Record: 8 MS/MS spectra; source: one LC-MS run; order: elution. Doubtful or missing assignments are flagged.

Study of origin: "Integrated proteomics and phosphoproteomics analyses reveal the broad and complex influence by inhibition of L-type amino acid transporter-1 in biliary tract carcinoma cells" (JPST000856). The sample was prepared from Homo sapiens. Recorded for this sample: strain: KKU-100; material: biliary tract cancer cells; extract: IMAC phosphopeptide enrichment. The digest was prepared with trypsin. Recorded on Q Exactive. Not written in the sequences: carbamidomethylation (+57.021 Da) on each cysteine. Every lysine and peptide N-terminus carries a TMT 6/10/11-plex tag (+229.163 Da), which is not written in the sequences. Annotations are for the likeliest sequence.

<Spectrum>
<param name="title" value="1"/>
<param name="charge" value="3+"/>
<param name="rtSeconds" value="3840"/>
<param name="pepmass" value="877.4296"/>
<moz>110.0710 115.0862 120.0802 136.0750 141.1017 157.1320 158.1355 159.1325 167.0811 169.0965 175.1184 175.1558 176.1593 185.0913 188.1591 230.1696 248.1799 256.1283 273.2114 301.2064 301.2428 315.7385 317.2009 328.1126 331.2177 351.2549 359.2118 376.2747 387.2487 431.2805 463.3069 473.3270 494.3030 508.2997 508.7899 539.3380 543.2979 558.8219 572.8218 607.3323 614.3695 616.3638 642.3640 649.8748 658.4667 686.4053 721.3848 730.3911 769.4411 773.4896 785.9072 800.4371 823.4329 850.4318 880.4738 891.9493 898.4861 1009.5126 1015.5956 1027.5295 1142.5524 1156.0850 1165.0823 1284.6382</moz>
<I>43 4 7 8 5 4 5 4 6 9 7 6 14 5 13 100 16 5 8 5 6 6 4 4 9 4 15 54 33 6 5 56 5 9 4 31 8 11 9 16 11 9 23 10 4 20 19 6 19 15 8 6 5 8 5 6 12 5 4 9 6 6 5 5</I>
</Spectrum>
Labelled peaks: 120.0802 [Imm-F], 136.0750 [Imm-Y], 230.1696 [whole tag], 273.2114 [a1], 301.2064 [b1], 376.2747 [y1], 387.2487 [b3^2], 508.2997 [b5^2], 539.3380 [y2], 572.8218 [b6^2], 607.3323 [b7-H3PO4^2], 658.4667 [b2], 686.4053 [y3], 721.3848 [b9-H3PO4^2], 769.4411 [y4-CH4SO], 773.4896 [b3], 785.9072 [b10-H3PO4^2], 850.4318 [b11-H3PO4^2], 898.4861 [y5-CH4SO], 1015.5956 [b5], 1027.5295 [y6-CH4SO], 1142.5524 [y7-CH4SO]
Peptide: AKDQNES[Phospho]LDEEM[Oxidation]FYK
Estimated confidence: almost certain

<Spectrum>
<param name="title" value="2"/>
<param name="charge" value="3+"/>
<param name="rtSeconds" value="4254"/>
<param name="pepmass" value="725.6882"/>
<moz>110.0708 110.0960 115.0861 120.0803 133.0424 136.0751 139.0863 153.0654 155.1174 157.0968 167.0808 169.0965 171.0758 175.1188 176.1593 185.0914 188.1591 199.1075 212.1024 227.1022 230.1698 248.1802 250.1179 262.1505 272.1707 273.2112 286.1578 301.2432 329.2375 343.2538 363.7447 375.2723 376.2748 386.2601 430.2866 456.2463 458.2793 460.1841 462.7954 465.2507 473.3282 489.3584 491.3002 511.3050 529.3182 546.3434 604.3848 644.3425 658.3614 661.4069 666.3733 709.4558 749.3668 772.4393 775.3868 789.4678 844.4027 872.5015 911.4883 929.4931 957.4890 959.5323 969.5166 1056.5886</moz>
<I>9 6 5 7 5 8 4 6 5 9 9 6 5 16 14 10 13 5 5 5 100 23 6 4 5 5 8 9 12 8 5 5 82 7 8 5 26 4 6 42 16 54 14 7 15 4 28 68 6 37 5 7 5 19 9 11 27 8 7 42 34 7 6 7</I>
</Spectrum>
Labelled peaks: 157.0968 [internal PS-CO], 167.0808 [internal PS-H2O], 185.0914 [internal PS], 230.1698 [whole tag], 301.2432 [a1], 329.2375 [b1], 376.2748 [y1], 430.2866 [a2], 458.2793 [b2], 460.1841 [internal PSM[Oxidation]Q], 489.3584 [y2], 511.3050 [b3-H2O], 529.3182 [b3], 604.3848 [y3], 644.3425 [b4], 661.4069 [y4], 772.4393 [y5-NH3], 775.3868 [b5], 789.4678 [y5], 844.4027 [b6-H3PO4], 872.5015 [y6-CH4SO], 957.4890 [b7-H3PO4], 959.5323 [y7-CH4SO], 1056.5886 [y8-CH4SO]
Peptide: VEADMS[Phospho]LPSM[Oxidation]QGDLK
Estimated confidence: highly likely

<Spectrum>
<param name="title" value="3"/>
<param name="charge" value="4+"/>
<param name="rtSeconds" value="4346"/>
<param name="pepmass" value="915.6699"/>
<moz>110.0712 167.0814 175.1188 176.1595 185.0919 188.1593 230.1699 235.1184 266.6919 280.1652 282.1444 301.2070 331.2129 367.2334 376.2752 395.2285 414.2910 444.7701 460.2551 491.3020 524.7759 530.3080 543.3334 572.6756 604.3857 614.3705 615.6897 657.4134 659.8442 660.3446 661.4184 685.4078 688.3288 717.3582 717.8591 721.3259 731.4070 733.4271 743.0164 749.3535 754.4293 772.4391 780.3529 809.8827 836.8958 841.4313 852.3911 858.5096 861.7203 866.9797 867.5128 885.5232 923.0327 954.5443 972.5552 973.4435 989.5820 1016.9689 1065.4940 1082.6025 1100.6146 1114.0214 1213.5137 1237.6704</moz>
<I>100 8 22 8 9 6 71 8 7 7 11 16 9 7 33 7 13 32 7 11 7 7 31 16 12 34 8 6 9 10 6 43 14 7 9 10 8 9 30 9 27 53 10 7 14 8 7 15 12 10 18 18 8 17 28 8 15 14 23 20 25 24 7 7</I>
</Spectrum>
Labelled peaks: 110.0712 [Imm-H], 230.1699 [whole tag], 235.1184 [internal HP], 266.6919 [y2^2], 301.2070 [b1], 331.2129 [y3^2], 376.2752 [y1], 414.2910 [b2], 460.2551 [y5^2], 524.7759 [y6^2], 543.3334 [b3], 614.3705 [b4], 657.4134 [a5], 661.4184 [y3], 685.4078 [b5], 688.3288 [y9-H3PO4^2], 754.4293 [b6-H2O], 772.4391 [b6], 867.5128 [b7-H2O], 885.5232 [b7], 954.5443 [b8-H2O], 972.5552 [b8], 1082.6025 [b9-H2O], 1100.6146 [b9], 1237.6704 [b10]
Peptide: ALEAASLSQHPPS[Phospho]LCISDS[Phospho]EEEEEERK
Estimated confidence: about even
Runners-up: ALEAASLSQHPPSLCIS[Phospho]DS[Phospho]EEEEEERK (about even); ALEAASLSQHPPS[Phospho]LCIS[Phospho]DSEEEEEERK (less likely)
Same sequence; the site is what is uncertain.

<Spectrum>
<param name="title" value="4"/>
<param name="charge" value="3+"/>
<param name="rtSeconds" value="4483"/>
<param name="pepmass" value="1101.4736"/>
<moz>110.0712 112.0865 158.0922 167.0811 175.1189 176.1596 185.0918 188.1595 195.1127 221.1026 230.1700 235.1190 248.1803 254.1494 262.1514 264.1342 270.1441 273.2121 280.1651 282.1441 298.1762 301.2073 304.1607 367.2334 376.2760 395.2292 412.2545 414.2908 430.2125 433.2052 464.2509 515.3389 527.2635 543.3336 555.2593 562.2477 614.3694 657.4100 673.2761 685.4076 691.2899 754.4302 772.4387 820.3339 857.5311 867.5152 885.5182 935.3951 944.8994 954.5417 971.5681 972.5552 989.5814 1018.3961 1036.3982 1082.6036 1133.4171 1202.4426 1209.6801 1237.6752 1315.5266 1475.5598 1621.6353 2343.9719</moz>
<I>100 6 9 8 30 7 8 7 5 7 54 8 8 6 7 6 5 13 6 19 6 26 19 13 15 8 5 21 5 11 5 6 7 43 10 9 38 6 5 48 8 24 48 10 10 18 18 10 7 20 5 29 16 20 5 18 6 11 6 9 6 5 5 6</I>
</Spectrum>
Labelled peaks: 110.0712 [Imm-H], 112.0865 [Imm-R-NH3], 158.0922 [y1-NH3], 167.0811 [internal PS-H2O], 175.1189 [y1], 185.0918 [internal PS], 195.1127 [internal PP], 230.1700 [whole tag], 235.1190 [internal HP], 264.1342 [internal PPS-H2O], 273.2121 [a1], 280.1651 [internal PSL-H2O], 282.1441 [internal PPS], 298.1762 [internal PSL], 301.2073 [b1], 304.1607 [y2], 395.2292 [internal PPSL], 414.2908 [b2], 433.2052 [y3], 515.3389 [a3], 543.3336 [b3], 555.2593 [internal PPSLC], 562.2477 [y4], 614.3694 [b4], 657.4100 [a5], 673.2761 [y5-H2O], 685.4076 [b5], 691.2899 [y5], 754.4302 [b6-H2O], 772.4387 [b6], 820.3339 [y6], 857.5311 [a7], 867.5152 [b7-H2O], 885.5182 [b7], 954.5417 [b8-H2O], 972.5552 [b8], 1018.3961 [y8-H3PO4], 1082.6036 [b9-H2O], 1133.4171 [y9-H3PO4], 1209.6801 [a10], 1237.6752 [b10]
Peptide: ALEAASLSQHPPSLCIS[Phospho]DS[Phospho]EEEEEER
Estimated confidence: more likely than not
Runners-up: ALEAASLSQHPPS[Phospho]LCISDS[Phospho]EEEEEER (less likely); ALEAASLSQHPPS[Phospho]LCIS[Phospho]DSEEEEEER (less likely)
Same sequence; the site is what is uncertain.

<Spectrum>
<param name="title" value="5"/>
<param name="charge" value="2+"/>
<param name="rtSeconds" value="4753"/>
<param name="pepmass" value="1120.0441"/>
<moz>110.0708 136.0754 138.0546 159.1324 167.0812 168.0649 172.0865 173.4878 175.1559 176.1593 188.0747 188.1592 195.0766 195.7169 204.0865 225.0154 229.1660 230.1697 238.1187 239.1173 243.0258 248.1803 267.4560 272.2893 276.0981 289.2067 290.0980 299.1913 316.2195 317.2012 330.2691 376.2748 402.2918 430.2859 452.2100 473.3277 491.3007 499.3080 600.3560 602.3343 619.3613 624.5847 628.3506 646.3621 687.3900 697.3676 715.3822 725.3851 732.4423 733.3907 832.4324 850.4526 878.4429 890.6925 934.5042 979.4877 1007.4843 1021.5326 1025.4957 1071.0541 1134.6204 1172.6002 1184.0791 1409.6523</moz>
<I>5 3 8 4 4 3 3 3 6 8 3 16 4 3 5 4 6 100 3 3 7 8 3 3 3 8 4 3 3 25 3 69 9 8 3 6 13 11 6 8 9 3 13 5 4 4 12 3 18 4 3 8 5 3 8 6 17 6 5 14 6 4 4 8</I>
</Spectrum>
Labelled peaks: 136.0754 [Imm-Y], 230.1697 [whole tag], 289.2067 [a1], 290.0980 [internal SSD], 317.2012 [b1], 376.2748 [y1], 402.2918 [a2], 430.2859 [b2], 491.3007 [y2], 499.3080 [b3-H2O], 602.3343 [y3-NH3], 619.3613 [y3], 628.3506 [b4-H2O], 646.3621 [b4], 715.3822 [b5-H3PO4], 732.4423 [y4], 878.4429 [b6-H3PO4], 934.5042 [y6], 1007.4843 [b7-H3PO4], 1021.5326 [y7], 1071.0541 [precursor-H3PO4^2], 1134.6204 [y8], 1409.6523 [b11-H3PO4]
Peptide: SLSES[Phospho]YELSSDLQDK
Estimated confidence: more likely than not
Runners-up: SLS[Phospho]ESYELSSDLQDK (less likely)
Same sequence; the site is what is uncertain.

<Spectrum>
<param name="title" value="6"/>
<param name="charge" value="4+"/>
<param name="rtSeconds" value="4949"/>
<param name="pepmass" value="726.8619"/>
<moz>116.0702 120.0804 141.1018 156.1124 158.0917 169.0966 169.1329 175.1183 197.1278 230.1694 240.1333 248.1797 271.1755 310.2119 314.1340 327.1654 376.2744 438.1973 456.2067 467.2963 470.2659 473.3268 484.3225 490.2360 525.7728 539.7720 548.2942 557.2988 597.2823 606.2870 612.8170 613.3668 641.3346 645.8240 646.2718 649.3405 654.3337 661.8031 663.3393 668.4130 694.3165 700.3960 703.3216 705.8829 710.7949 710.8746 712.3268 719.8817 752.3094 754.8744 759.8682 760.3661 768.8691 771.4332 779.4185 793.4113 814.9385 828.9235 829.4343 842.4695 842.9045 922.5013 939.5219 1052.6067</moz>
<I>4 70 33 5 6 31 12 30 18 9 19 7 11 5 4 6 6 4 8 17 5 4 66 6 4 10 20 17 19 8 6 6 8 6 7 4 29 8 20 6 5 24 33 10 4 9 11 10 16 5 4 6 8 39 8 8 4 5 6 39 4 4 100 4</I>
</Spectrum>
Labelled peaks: 120.0804 [Imm-F], 141.1018 [internal PA-CO], 158.0917 [y1-NH3], 169.0966 [internal PA], 169.1329 [internal PV-CO], 175.1183 [y1], 197.1278 [internal PV], 230.1694 [whole tag], 240.1333 [internal PAA], 271.1755 [y2-NH3], 310.2119 [internal PVI], 314.1340 [internal SEP], 327.1654 [internal PAAS], 456.2067 [internal PAASE], 467.2963 [y4-NH3], 470.2659 [y9^2], 484.3225 [y4], 490.2360 [b7-H3PO4^2], 539.7720 [b8-H3PO4^2], 597.2823 [b9-H3PO4^2], 613.3668 [y5], 646.2718 [b9^2], 661.8031 [b10-H3PO4^2], 668.4130 [b4-H3PO4], 700.3960 [y6], 710.7949 [b10^2], 712.3268 [b11-H3PO4^2], 752.3094 [b11-H2O^2], 768.8691 [b12-H3PO4^2], 771.4332 [y7], 842.4695 [y8], 922.5013 [y9-NH3], 939.5219 [y9], 1052.6067 [y10]
Peptide: RRGS[Phospho]S[Phospho]GSVDETLFALPAASEPVIR
Estimated confidence: about even
Runners-up: RRGS[Phospho]SGS[Phospho]VDETLFALPAASEPVIR (less likely); RRGSS[Phospho]GS[Phospho]VDETLFALPAASEPVIR (less likely)
Same sequence; the site is what is uncertain.

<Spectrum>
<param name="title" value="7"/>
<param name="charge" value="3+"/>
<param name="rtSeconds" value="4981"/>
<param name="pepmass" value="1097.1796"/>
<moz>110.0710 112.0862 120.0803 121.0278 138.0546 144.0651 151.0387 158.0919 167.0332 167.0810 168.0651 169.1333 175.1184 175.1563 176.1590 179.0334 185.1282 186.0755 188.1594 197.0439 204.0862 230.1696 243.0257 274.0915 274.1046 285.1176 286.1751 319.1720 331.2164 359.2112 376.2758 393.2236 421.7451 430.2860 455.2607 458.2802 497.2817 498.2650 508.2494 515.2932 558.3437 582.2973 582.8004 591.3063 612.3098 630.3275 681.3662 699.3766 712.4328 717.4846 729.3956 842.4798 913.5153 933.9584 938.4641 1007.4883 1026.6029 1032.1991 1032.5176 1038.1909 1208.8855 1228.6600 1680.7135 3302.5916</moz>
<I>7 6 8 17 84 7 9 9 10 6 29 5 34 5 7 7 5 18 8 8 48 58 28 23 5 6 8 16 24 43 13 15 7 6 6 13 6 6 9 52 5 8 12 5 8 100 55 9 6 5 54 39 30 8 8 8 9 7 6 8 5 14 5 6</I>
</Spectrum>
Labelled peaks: 112.0862 [Imm-R-NH3], 158.0919 [y1-NH3], 175.1184 [y1], 185.1282 [internal IA], 230.1696 [whole tag], 319.1720 [y3], 331.2164 [a1], 359.2112 [b1], 430.2860 [a2], 458.2802 [b2], 497.2817 [y5-H2O], 498.2650 [y5-NH3], 591.3063 [y11-H3PO4^2], 630.3275 [b4], 681.3662 [y7-H3PO4], 729.3956 [b5], 842.4798 [b6], 913.5153 [b7], 938.4641 [y9-H3PO4], 1026.6029 [b8], 1228.6600 [b10], 1680.7135 [y16]
Peptide: EVGDVIALSDITS[Phospho]SGAADRSQEPS[Phospho]PVGSR
Estimated confidence: less likely
Runners-up: EVGDVIALSDITSS[Phospho]GAADRSQEPS[Phospho]PVGSR (less likely); EVGDVIALSDIT[Phospho]SSGAADRSQEPS[Phospho]PVGSR (less likely); EVGDVIALSDITSSGAADRS[Phospho]QEPS[Phospho]PVGSR (less likely)
Same sequence; the site is what is uncertain.

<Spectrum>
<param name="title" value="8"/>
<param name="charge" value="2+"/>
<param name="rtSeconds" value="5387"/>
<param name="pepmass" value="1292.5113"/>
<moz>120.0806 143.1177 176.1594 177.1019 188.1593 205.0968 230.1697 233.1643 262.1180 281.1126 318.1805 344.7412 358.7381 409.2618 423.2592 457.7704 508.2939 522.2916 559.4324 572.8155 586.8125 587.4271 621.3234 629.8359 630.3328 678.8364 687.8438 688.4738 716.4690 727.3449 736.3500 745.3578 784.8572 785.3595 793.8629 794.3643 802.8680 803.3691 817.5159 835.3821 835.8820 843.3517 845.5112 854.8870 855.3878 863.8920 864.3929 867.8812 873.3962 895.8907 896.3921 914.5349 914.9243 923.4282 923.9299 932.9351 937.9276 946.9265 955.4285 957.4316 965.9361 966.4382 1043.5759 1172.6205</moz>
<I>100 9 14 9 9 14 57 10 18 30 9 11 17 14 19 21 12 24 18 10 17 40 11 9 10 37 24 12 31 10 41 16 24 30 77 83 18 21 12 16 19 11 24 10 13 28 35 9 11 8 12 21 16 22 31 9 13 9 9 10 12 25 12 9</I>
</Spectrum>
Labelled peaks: 120.0806 [Imm-F], 230.1697 [whole tag], 262.1180 [internal GFG], 281.1126 [y2], 318.1805 [internal FGL], 559.4324 [a1], 587.4271 [b1], 688.4738 [a2], 716.4690 [b2], 817.5159 [a3], 845.5112 [b3], 914.5349 [b4-H3PO4], 1043.5759 [b5-H3PO4], 1172.6205 [b6-H3PO4]
Peptide: KEES[Phospho]EES[Phospho]DDDM[Oxidation]GFGLFD
Estimated confidence: highly likely